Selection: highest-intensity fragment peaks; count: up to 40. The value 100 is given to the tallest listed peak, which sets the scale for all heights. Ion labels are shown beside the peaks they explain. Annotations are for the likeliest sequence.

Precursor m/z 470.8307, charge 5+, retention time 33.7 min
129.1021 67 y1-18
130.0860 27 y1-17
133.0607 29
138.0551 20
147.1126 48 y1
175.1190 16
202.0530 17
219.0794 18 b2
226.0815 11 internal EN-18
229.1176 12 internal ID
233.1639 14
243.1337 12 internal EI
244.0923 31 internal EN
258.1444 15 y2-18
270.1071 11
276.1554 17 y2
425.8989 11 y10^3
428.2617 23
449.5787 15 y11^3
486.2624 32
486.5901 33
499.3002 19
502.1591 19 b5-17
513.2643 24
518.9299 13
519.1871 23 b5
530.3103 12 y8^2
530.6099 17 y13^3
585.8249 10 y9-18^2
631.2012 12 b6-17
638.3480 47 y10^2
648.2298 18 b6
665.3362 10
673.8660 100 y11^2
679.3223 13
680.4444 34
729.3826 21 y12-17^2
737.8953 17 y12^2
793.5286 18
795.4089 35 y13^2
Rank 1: AM(ox)ENGEIDQASEEKKRLEEK (99%)
Modified residues: oxidation on M2
Chemical formula: C95H160N28O39S
Error: +2.3 ppm
Protein match: Oxysterol-binding protein-related protein 1 (OSBPL1A, Q9BXW6)
Location: 880-899
Neutral mass: 2349.117 Da

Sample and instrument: The origin of the sample is Homo sapiens. enzyme=trypsin. MS/MS fragmentation: HCD.